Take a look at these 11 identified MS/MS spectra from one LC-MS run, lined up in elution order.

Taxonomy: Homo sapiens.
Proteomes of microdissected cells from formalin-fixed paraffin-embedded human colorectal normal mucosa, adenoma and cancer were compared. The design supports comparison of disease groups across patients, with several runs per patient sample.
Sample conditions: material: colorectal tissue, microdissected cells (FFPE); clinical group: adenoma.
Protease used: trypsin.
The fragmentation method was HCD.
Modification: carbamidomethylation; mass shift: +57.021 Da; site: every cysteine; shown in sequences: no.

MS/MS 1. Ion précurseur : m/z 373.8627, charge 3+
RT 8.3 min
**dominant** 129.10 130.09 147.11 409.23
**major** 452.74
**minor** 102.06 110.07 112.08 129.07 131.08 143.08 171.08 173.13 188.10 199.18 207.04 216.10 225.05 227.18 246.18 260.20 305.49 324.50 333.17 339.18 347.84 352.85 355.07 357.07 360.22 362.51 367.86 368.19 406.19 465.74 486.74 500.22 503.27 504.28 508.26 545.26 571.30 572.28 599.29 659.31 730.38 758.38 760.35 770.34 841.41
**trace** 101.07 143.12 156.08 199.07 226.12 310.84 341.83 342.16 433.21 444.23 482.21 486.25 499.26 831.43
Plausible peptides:
1. NTSARTENVK (confidence 99%)
Fragment matches: 147.11 [y1]; 246.18 [y2]; 360.22 [y3]; 409.23 [y7 2+]; 452.74 [y8 2+]; 503.27 [y9 2+]; 216.10 [b2]; 760.35 [b7]; 129.10 [y1-H2O]; 130.09 [y1-NH3]; 444.23 [y8-NH3 2+]; 199.07 [b2-NH3]; 188.10 [a2]; 367.86 [p-H2O 3+]; 368.19 [p-NH3 3+]; 102.06 [Imm-E]

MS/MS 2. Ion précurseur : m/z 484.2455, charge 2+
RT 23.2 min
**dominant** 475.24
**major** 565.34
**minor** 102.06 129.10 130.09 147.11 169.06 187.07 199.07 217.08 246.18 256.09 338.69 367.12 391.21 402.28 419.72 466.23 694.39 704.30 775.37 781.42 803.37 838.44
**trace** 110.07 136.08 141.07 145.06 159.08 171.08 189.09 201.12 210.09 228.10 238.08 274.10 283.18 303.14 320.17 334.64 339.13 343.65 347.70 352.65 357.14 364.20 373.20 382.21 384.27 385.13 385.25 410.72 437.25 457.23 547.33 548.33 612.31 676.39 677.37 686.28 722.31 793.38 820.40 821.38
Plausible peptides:
1. EGSEYRVK (confidence 99%)
Fragment matches: 147.11 [y1]; 246.18 [y2]; 402.28 [y3]; 565.34 [y4]; 283.18 [y4 2+]; 694.39 [y5]; 347.70 [y5 2+]; 781.42 [y6]; 391.21 [y6 2+]; 838.44 [y7]; 419.72 [y7 2+]; 187.07 [b2]; 274.10 [b3]; 722.31 [b6]; 821.38 [b7]; 129.10 [y1-H2O]; 130.09 [y1-NH3]; 384.27 [y3-H2O]; 385.25 [y3-NH3]; 547.33 [y4-H2O]; 338.69 [y5-H2O 2+]; 382.21 [y6-H2O 2+]; 410.72 [y7-H2O 2+]; 169.06 [b2-H2O]; 256.09 [b3-H2O]; 385.13 [b4-H2O]; 704.30 [b6-H2O]; 352.65 [b6-H2O 2+]; 803.37 [b7-H2O]; 102.06 [a1]; 159.08 [a2]; 793.38 [a7]; 475.24 [p-H2O 2+]; 145.06 [internal GS]; 189.09 [internal SE-CO]; 199.07 [internal SE-H2O]; 217.08 [internal SE]; 320.17 [internal YR]; 136.08 [Imm-Y]

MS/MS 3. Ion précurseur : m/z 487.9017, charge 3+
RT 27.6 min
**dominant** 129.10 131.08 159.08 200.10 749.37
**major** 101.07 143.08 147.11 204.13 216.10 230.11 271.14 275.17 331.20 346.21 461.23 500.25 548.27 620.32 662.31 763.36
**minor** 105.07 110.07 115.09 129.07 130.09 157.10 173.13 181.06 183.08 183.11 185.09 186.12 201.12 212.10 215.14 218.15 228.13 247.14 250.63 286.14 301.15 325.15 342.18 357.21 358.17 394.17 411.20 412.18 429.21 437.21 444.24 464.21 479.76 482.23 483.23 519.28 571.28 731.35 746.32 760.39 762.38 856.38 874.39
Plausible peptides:
1. SAAQAAAQTNSN(deam)AAGK (confidence 99%)
Fragment matches: 147.11 [y1]; 204.13 [y2]; 275.17 [y3]; 346.21 [y4]; 461.23 [y5]; 548.27 [y6]; 662.31 [y7]; 763.36 [y8]; 159.08 [b2]; 230.11 [b3]; 358.17 [b4]; 429.21 [b5]; 500.25 [b6]; 571.28 [b7]; 129.10 [y1-H2O]; 130.09 [y1-NH3]; 186.12 [y2-H2O]; 874.39 [y9-NH3]; 437.21 [y9-H2O 2+]; 212.10 [b3-H2O]; 411.20 [b5-H2O]; 412.18 [b5-NH3]; 131.08 [a2]; 731.35 [p 2+]; 115.09 [internal AA-CO]; 129.07 [internal AG]; 143.08 [internal AA]; 200.10 [internal AQ]; 216.10 [internal TN]; 271.14 [internal AAQ]; 301.15 [internal AQT]; 342.18 [internal AAQA]; 101.07 [Imm-Q]

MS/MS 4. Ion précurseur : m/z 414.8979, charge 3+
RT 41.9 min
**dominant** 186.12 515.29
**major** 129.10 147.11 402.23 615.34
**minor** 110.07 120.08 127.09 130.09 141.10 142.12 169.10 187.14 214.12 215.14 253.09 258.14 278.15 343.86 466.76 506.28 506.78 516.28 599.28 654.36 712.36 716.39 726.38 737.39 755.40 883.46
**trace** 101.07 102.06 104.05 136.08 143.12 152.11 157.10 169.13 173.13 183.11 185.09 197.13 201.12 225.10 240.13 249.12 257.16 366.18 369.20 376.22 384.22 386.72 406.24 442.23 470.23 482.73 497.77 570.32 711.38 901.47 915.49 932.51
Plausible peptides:
1. NVPSERIATQK (confidence 90%)
Fragment matches: 147.11 [y1]; 376.22 [y3]; 932.51 [y8]; 466.76 [y8 2+]; 515.29 [y9 2+]; 343.86 [y9 3+]; 214.12 [b2]; 129.10 [y1-H2O]; 130.09 [y1-NH3]; 257.16 [y2-H2O]; 258.14 [y2-NH3]; 915.49 [y8-NH3]; 506.28 [y9-H2O 2+]; 186.12 [a2]; 157.10 [internal PS-CO]; 169.13 [internal VP-CO]; 185.09 [internal PS]; 197.13 [internal VP]; 470.23 [internal PSER]; 654.36 [internal PSERIA]; 101.07 [Imm-Q]; 102.06 [Imm-E]; 506.78 [y9-H2O 2+ 13C]

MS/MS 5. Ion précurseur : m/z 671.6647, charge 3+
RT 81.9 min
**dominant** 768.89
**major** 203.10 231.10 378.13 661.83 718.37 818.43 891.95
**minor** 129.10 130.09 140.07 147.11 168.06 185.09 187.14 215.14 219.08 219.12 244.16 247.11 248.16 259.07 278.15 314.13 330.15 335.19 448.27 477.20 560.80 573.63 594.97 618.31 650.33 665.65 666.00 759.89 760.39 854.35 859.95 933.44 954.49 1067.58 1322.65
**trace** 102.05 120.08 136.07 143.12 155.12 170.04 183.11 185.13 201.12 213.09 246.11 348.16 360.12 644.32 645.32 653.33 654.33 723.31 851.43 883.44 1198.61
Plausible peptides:
1. TEM(ox)VTISDASQRTEISTK (confidence 99%)
Fragment matches: 147.11 [y1]; 248.16 [y2]; 335.19 [y3]; 448.27 [y4]; 560.80 [y10 2+]; 618.31 [y11 2+]; 1322.65 [y12]; 661.83 [y12 2+]; 718.37 [y13 2+]; 768.89 [y14 2+]; 818.43 [y15 2+]; 891.95 [y16 2+]; 594.97 [y16 3+]; 231.10 [b2]; 378.13 [b3]; 477.20 [b4]; 129.10 [y1-H2O]; 130.09 [y1-NH3]; 759.89 [y14-H2O 2+]; 760.39 [y14-NH3 2+]; 859.95 [y16-CH4SO 2+]; 883.44 [y16-NH3 2+]; 213.09 [b2-H2O]; 314.13 [b3-CH4SO]; 360.12 [b3-H2O]; 203.10 [a2]; 650.33 [p-CH4SO 3+]; 665.65 [p-H2O 3+]; 183.11 [internal VT-H2O]; 187.14 [internal TI-CO]; 201.12 [internal VT]; 215.14 [internal TI]; 219.12 [internal M(ox)V-CO]; 247.11 [internal M(ox)V]; 330.15 [internal M(ox)VT-H2O]; 348.16 [internal M(ox)VT]; 102.05 [Imm-E]

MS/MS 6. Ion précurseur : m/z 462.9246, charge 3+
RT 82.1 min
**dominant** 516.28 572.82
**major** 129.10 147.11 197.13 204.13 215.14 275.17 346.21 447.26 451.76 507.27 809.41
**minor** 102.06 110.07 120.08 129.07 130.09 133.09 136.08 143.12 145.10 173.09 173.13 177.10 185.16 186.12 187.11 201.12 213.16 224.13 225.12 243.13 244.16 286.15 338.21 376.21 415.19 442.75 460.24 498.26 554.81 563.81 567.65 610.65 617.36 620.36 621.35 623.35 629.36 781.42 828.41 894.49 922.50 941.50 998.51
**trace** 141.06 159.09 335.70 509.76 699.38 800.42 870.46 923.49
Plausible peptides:
1. ELLEREGLTAAGK (confidence 99%)
Fragment matches: 147.11 [y1]; 204.13 [y2]; 275.17 [y3]; 346.21 [y4]; 447.26 [y5]; 224.13 [y5 2+]; 617.36 [y7]; 451.76 [y9 2+]; 516.28 [y10 2+]; 572.82 [y11 2+]; 629.36 [y12 2+]; 243.13 [b2]; 129.10 [y1-H2O]; 130.09 [y1-NH3]; 186.12 [y2-H2O]; 187.11 [y2-NH3]; 442.75 [y9-H2O 2+]; 507.27 [y10-H2O 2+]; 563.81 [y11-H2O 2+]; 225.12 [b2-H2O]; 338.21 [b3-H2O]; 623.35 [b5-H2O]; 809.41 [b7-H2O]; 922.50 [b8-H2O]; 923.49 [b8-NH3]; 102.06 [a1]; 215.14 [a2]; 129.07 [internal AG]; 145.10 [internal TA-CO]; 173.09 [internal TA]; 286.15 [internal ER]; 415.19 [internal ERE]

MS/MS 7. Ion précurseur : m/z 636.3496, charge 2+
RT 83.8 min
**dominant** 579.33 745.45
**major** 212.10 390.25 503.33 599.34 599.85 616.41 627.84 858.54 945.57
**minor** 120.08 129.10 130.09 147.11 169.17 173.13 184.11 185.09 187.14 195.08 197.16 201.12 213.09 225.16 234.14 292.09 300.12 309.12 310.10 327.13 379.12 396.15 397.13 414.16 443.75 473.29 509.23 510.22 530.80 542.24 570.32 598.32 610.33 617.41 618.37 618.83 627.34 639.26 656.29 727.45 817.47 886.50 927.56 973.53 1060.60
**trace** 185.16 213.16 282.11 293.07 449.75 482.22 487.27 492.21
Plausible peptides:
1. NPDSLELIRSK (confidence 99%)
Fragment matches: 147.11 [y1]; 234.14 [y2]; 390.25 [y3]; 503.33 [y4]; 616.41 [y5]; 745.45 [y6]; 858.54 [y7]; 945.57 [y8]; 473.29 [y8 2+]; 1060.60 [y9]; 530.80 [y9 2+]; 579.33 [y10 2+]; 212.10 [b2]; 327.13 [b3]; 414.16 [b4]; 656.29 [b6]; 129.10 [y1-H2O]; 130.09 [y1-NH3]; 727.45 [y6-H2O]; 927.56 [y8-H2O]; 570.32 [y10-H2O 2+]; 195.08 [b2-NH3]; 309.12 [b3-H2O]; 310.10 [b3-NH3]; 396.15 [b4-H2O]; 397.13 [b4-NH3]; 509.23 [b5-H2O]; 510.22 [b5-NH3]; 639.26 [b6-NH3]; 184.11 [a2]; 627.34 [p-H2O 2+]; 627.84 [p-NH3 2+]; 173.13 [internal SL-CO]; 185.09 [internal PD-CO]; 201.12 [internal SL]; 213.09 [internal PD]; 282.11 [internal PDS-H2O]; 300.12 [internal PDS]; 542.24 [internal PDSLE]

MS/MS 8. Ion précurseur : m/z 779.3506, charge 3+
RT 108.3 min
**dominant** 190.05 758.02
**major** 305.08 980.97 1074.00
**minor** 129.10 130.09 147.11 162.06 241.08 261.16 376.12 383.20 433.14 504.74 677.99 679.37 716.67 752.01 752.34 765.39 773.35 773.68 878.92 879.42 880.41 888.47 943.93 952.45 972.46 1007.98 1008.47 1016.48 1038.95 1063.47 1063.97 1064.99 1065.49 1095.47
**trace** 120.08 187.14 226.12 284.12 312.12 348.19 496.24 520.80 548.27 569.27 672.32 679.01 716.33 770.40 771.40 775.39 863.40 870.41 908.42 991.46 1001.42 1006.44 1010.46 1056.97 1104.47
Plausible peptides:
1. (ac)-M(ox)DAGFFRGTSAEQDNRFSNK (confidence 99%)
Fragment matches: 147.11 [y1]; 261.16 [y2]; 348.19 [y3]; 765.39 [y6]; 383.20 [y6 2+]; 1008.47 [y8]; 504.74 [y8 2+]; 569.27 [y9 2+]; 878.92 [y15 2+]; 952.45 [y16 2+]; 980.97 [y17 2+]; 1016.48 [y18 2+]; 677.99 [y18 3+]; 1074.00 [y19 2+]; 190.05 [b1]; 305.08 [b2]; 376.12 [b3]; 433.14 [b4]; 1095.47 [b19 2+]; 129.10 [y1-H2O]; 130.09 [y1-NH3]; 863.40 [y7-NH3]; 991.46 [y8-NH3]; 496.24 [y8-NH3 2+]; 870.41 [y15-NH3 2+]; 943.93 [y16-NH3 2+]; 972.46 [y17-NH3 2+]; 1007.98 [y18-NH3 2+]; 1064.99 [y19-H2O 2+]; 1065.49 [y19-NH3 2+]; 241.08 [b2-CH4SO]; 312.12 [b3-CH4SO]; 162.06 [a1]; 758.02 [p-CH4SO 3+]; 773.35 [p-H2O 3+]; 773.68 [p-NH3 3+]; 120.08 [Imm-F]; 879.42 [y15 2+ 13C]

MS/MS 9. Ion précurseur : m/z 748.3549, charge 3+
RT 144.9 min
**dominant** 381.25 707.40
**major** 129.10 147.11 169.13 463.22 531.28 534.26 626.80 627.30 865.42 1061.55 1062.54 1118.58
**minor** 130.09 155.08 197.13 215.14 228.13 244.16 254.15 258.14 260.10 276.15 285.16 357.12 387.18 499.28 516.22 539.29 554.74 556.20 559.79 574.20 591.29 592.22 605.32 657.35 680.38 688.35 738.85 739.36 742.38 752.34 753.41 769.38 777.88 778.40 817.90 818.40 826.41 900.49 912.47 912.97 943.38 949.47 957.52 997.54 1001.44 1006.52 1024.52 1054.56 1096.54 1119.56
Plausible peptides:
1. QMNMSPPPGNAGPVIM(ox)SIEEK (confidence 99%)
Fragment matches: 147.11 [y1]; 276.15 [y2]; 605.32 [y5]; 752.34 [y6]; 865.42 [y7]; 1061.55 [y9]; 531.28 [y9 2+]; 1118.58 [y10]; 559.79 [y10 2+]; 777.88 [y15 2+]; 826.41 [y16 2+]; 260.10 [b2]; 592.22 [b5]; 129.10 [y1-H2O]; 130.09 [y1-NH3]; 258.14 [y2-H2O]; 387.18 [y3-H2O]; 688.35 [y6-CH4SO]; 499.28 [y9-CH4SO 2+]; 769.38 [y15-NH3 2+]; 817.90 [y16-NH3 2+]; 357.12 [b3-NH3]; 574.20 [b5-H2O]; 254.15 [internal GPV]; 463.22 [internal PPPGN]; 534.26 [internal PPPGNA]; 818.40 [y16-NH3 2+ 13C]

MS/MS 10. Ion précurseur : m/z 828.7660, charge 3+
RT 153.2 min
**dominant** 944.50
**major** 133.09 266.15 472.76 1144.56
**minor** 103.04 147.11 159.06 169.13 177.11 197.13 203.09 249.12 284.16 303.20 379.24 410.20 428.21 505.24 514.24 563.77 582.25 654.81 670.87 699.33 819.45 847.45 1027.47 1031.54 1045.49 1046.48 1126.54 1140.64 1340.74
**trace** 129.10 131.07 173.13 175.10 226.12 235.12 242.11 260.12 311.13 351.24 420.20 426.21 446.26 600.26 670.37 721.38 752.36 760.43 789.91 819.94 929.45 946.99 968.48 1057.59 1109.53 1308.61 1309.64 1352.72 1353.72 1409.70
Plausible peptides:
1. PGSSVPASSSSTVPVSLPSGGSLGLEK (confidence 90%)
Fragment matches: 147.11 [y1]; 446.26 [y4]; 760.43 [y8]; 847.45 [y9]; 944.50 [y10]; 472.76 [y10 2+]; 1057.59 [y11]; 1340.74 [y14]; 670.87 [y14 2+]; 242.11 [b3]; 428.21 [b5]; 1045.49 [b12]; 1144.56 [b13]; 129.10 [y1-H2O]; 311.13 [b4-H2O]; 410.20 [b5-H2O]; 752.36 [b9-H2O]; 1027.47 [b12-H2O]; 1126.54 [b13-H2O]; 1409.70 [b16-H2O]; 169.13 [internal VP-CO]; 197.13 [internal VP]; 266.15 [internal SVP-H2O]; 284.16 [internal SVP]

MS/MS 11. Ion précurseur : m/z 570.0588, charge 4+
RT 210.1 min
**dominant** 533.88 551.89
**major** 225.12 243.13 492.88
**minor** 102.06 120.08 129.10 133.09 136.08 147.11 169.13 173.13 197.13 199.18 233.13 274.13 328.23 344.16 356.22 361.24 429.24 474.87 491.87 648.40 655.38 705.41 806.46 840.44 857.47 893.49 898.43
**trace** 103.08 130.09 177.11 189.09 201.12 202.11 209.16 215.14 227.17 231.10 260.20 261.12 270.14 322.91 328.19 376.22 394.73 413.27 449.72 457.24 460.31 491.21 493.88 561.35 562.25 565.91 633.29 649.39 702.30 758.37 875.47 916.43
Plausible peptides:
1. (ac)-SLLPVPYTEAASLSTGSTVTIK (confidence 99%)
Fragment matches: 147.11 [y1]; 260.20 [y2]; 361.24 [y3]; 460.31 [y4]; 561.35 [y5]; 648.40 [y6]; 705.41 [y7]; 806.46 [y8]; 893.49 [y9]; 243.13 [b2]; 356.22 [b3]; 649.39 [b6]; 129.10 [y1-H2O]; 130.09 [y1-NH3]; 394.73 [y8-H2O 2+]; 225.12 [b2-H2O]; 102.06 [a1]; 215.14 [a2]; 328.23 [a3]; 457.24 [internal PVPY]; 491.21 [internal PYTE]; 562.25 [internal PYTEA]; 633.29 [internal PYTEAA]; 136.08 [Imm-Y]